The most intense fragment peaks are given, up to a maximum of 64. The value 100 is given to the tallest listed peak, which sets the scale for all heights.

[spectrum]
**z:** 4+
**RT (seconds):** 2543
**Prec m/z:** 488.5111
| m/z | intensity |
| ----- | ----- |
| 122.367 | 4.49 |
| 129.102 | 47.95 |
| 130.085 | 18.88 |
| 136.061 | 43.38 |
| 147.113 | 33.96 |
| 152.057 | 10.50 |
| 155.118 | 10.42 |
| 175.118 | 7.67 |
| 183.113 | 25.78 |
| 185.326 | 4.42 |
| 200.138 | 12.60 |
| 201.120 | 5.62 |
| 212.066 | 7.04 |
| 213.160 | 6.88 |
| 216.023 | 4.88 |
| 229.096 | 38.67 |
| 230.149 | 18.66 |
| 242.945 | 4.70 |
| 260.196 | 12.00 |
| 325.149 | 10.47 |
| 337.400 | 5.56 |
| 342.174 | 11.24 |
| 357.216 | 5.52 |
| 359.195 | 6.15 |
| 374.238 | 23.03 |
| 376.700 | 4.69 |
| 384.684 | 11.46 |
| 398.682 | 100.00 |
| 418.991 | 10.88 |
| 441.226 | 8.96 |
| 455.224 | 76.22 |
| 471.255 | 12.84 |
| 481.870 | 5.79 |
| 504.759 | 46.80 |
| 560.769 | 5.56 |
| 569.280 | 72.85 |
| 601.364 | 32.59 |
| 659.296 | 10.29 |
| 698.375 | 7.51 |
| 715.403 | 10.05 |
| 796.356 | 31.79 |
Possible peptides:
1. TKENDAHLVEVNLNNIK (confident, 99%)
Modified residues: none
Molecular formula: C83H139N25O29
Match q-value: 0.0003
Neutral mass: 1950.015 Da
Labelled peaks:
| m/z | ion |
|---|---|
| 129.10 | y(1)-H2O |
| 130.09 | y(1)-NH3 |
| 147.11 | y(1) |
| 213.16 | internal LV |
| 230.15 | b(2) |
| 260.20 | y(2) |
| 342.17 | internal NLN |
| 357.22 | y(3)-NH3 |
| 359.20 | b(3) |
| 374.24 | y(3) |
| 398.68 | b(7)++ |
| 455.22 | b(8)++ |
| 471.26 | y(4)-NH3 |
| 504.76 | b(9)++ |
| 560.77 | b(10)-NH3++ |
| 569.28 | b(10)++ |
| 601.36 | y(5) |
| 659.30 | b(6) |
| 698.38 | y(6)-NH3 |
| 715.40 | y(6) |
| 796.36 | b(7) |

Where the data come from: Organism(s): Homo sapiens. Recorded for this sample: material: cancer cell line. The protease here was trypsin. Mass spectrometer used: Q Exactive Plus.